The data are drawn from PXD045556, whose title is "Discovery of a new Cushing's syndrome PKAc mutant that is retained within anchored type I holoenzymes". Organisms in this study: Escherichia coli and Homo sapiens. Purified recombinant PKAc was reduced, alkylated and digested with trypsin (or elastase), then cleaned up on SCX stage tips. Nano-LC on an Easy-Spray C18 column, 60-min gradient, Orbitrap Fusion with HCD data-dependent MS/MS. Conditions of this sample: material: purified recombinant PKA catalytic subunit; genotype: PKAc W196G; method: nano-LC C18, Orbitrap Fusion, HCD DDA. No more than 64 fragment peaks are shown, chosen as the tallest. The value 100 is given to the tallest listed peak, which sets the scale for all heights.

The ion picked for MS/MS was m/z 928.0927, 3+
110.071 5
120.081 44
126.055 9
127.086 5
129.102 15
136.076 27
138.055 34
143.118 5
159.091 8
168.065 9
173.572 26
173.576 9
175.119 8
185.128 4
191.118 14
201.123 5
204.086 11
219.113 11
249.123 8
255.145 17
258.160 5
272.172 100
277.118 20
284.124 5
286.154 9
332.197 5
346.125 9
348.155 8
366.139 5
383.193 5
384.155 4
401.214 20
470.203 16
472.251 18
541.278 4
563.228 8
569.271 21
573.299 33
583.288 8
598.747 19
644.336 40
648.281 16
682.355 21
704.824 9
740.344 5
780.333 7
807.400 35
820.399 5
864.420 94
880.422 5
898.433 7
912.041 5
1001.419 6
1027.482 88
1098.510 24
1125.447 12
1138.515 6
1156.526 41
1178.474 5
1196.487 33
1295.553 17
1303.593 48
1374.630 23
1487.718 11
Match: VWDS(ph)VLSEEAVLAFEYGYATAEPR
Posterior probability: 0.99
Theoretical neutral mass: 2781.2575 Da
Intensity explained: 80%
Backbone bonds with an ion: 17 of 23
Observed mass: 2781.256 Da
Order not shown by the fragments: V1-W2, D3-L6, S7-E9
Assigned peaks: 272.172 y2 | 864.420 y8 | 1027.482 y9 | 1303.593 y11 | 120.081 immonium F | 1156.526 y10 | 644.336 y6 | 807.400 y7 | 1196.487 b10 | 573.299 y5 | 136.076 immonium Y | 1098.510 b10-H3PO4 | 1374.630 y12 | 682.355 b6-H3PO4 | 569.271 b5-H3PO4 | 401.214 y3 | 277.118 FE internal | 472.251 y4 | 1295.553 b11 | 255.145 y2-NH3 | 470.203 b4-H3PO4 | 191.118 AF-CO internal | 1125.447 b9 | 219.113 AF internal | 1487.718 y13 | 286.154 b2 | 346.125 SEE internal | 175.119 y1 | 348.155 AFE internal | 159.091 immonium W | 249.123 FE-CO internal | 898.433 b8-H3PO4 | 780.333 b6 | 1138.515 y10-H2O | 1178.474 b10-H2O | 332.197 LAF internal | 258.160 a2 | 201.123 LS internal | 384.155 YGY internal | 185.128 LA internal